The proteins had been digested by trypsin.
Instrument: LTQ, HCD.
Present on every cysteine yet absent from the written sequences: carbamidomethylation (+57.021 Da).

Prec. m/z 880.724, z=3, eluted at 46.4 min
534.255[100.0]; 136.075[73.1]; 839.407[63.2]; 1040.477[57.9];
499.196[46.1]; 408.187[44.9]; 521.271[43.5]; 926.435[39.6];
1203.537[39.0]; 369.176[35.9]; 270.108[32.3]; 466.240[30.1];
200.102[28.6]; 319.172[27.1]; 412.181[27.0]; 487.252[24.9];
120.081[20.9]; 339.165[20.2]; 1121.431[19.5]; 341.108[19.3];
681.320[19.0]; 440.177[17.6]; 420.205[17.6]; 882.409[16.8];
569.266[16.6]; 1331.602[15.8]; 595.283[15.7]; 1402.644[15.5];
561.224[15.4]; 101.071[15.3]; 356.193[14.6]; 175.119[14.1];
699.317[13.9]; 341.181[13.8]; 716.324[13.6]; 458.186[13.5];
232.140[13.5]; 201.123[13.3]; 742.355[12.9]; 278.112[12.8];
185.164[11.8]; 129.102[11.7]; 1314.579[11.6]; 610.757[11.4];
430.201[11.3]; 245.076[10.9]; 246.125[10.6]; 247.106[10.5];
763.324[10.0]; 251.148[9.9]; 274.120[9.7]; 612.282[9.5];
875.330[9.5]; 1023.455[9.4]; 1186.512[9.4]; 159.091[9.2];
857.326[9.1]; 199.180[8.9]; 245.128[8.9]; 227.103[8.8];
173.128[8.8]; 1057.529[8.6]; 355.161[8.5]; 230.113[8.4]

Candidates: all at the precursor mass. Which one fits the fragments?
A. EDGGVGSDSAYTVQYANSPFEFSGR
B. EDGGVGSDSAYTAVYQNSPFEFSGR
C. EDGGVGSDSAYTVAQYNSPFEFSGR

C

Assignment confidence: firm
Fragment matches: 175.119 = y1, 232.140 = y2, 319.172 = y3, 466.240 = y4, 595.283 = y5, 742.355 = y6, 839.407 = y7, 420.205 = y7^2, 926.435 = y8, 1040.477 = y9, 1203.537 = y10, 1331.602 = y11, 1402.644 = y12, 245.076 = b2, 458.186 = b5, 875.330 = b10, 1023.455 = y9-17, 1186.512 = y10-17, 1314.579 = y11-17, 341.108 = b4-18, 440.177 = b5-18, 857.326 = b10-18, 1121.431 = b12-18, 173.128 = TV-28 internal, 200.102 = AQ internal, 201.123 = TV internal, 245.128 = PF internal, 278.112 = YN internal, 101.071 = Imm-Q, 120.081 = Imm-F, 136.075 = Imm-Y